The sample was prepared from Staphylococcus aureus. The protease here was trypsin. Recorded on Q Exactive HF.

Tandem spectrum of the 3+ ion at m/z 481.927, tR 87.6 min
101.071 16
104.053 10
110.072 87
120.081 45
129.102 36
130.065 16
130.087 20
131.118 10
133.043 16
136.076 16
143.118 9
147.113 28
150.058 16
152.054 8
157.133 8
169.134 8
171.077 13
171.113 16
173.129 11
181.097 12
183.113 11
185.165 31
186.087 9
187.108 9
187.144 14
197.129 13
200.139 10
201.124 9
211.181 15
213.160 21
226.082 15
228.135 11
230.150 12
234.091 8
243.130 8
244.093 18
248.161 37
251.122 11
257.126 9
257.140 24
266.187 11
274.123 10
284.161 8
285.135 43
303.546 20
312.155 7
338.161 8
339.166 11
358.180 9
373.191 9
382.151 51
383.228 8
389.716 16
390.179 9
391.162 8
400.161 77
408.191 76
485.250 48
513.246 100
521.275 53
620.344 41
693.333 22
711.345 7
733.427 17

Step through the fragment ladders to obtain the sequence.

With m/z 481.927 and charge 3+, the precursor has a neutral mass of 1442.759 Da.

y series from the C-terminal end, starting value H2O + H+ (19.018):
y1 147.113: +128.095 = K
y2 248.161: +101.048 = T
y3 408.191: +160.030 = C(+57.02)
y4 521.275: +113.084 = L/I
y5 620.344: +99.069 = V
y6 733.427: +113.083 = L/I
Intact peptide (MH+) less the final y ion: 710.34 = a stretch of undetermined residues

b ladder from the N-terminus, baseline proton = 1.007:
b2 285.135: +284.128 = possibly F + H (order not shown)
b3 400.161: +115.026 = D
b4 513.246: +113.085 = L/I
b6 711.345: +198.099 = possibly P + T (order not shown)

Combined: {284.128}DL{198.099}LVLC[Carbamidomethyl]TK. These steps give only the mass of each gap. L is written for L/I.

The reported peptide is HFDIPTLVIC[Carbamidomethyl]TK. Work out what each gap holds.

284.128 Da is HF, whose residues add up to 284.127.
198.099 Da is PT, whose residues add up to 198.100.
The peptide's calculated mass is 1442.759 Da.

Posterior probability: 0.99
Matched peaks: immonium H 110.072; immonium F 120.081; y1-18 129.102; y1-17 130.087; immonium C(cam) 133.043; y1 147.113; internal LV-28 185.165; internal LV 213.160; y2-18 230.150; y2 248.161; b4^2 257.126; a2 257.140; internal IC[Carbamidomethyl] 274.123; b2 285.135; internal VIC[Carbamidomethyl] 373.191; b3-18 382.151; y3-18 390.179; y3-17 391.162; b3 400.161; y3 408.191; a4 485.250; b4 513.246; y4 521.275; y5 620.344; b6-18 693.333; b6 711.345; y6 733.427